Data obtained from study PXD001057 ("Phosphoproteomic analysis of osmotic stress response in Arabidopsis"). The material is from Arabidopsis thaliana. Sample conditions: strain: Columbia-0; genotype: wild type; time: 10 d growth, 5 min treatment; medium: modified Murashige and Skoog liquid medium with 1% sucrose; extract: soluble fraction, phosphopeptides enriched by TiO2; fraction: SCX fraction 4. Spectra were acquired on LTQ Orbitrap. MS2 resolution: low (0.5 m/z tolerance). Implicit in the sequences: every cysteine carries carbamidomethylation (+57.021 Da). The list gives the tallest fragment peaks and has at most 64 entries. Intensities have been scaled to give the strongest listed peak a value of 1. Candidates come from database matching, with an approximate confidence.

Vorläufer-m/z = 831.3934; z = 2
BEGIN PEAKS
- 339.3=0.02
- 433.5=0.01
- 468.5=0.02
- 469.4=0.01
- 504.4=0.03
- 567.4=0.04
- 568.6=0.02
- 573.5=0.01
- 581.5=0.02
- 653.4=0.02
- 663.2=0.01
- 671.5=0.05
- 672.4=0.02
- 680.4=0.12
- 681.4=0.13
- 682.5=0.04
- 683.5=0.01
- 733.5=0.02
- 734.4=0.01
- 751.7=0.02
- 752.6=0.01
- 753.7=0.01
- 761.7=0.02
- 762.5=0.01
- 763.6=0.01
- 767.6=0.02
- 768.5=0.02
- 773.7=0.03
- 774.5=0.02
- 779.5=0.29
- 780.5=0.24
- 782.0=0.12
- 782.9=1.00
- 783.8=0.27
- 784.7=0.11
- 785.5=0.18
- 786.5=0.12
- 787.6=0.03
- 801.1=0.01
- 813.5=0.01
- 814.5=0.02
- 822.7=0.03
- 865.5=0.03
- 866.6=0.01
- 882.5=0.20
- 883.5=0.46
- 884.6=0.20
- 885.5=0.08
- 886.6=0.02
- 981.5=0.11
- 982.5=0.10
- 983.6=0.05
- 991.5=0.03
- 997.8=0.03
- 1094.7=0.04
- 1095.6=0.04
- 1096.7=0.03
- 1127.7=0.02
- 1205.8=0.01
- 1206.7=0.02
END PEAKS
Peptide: VPQLEIVPN[Deamidated]S[Phospho]AEER
Chance of being right: 0.98
Alternative assignments: n/a
Mass error: +0.8 ppm
Explained intensity: 55%
Cleavages seen: 6 of 13
Measured neutral mass: 1660.772 Da
Peak annotations: 504.4 = y4, 671.5 = y5, 883.5 = y7, 1095.6 = y9, 782.0 = y13++, 567.4 = b5, 680.4 = b6, 779.5 = b7, 991.5 = b9, 785.5 = y7-H3PO4, 865.5 = y7-H2O, 997.8 = y9-H3PO4, 1206.7 = y10-H2O, 751.7 = a7, 782.9 = p-H3PO4++, 822.7 = p-H2O++, 568.6 = b5 isotope, 672.4 = y5 isotope, 866.6 = y7-H2O isotope, 1096.7 = y9 isotope